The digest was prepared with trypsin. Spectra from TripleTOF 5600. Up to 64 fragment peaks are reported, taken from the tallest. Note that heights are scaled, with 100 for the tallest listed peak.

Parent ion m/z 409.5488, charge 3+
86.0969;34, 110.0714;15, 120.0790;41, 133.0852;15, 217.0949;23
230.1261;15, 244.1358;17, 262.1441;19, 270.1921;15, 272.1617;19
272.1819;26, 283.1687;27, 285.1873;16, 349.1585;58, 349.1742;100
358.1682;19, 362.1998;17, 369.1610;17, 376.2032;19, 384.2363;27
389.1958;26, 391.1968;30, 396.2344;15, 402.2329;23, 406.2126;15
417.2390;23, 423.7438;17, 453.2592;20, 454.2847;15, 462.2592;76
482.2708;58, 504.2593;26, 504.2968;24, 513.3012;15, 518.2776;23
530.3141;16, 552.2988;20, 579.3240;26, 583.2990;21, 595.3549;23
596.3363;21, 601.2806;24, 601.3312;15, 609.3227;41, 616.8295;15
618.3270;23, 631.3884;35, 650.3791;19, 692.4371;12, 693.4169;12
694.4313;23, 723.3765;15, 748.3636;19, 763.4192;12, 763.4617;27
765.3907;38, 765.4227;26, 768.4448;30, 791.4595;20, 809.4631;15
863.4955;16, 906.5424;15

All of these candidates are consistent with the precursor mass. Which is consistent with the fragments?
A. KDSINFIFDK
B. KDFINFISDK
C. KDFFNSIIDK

Select B (KDFINFISDK).

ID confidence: near certain
Peak annotations: 262.1441 is y2; 349.1742 is y3; 462.2592 is y4; 609.3227 is y5; 723.3765 is y6; 391.1968 is b3; 618.3270 is b5; 765.3907 is b6; 244.1358 is b4-NH3^2+; 748.3636 is b6-NH3; 86.0969 is imm L/I; 120.0790 is imm F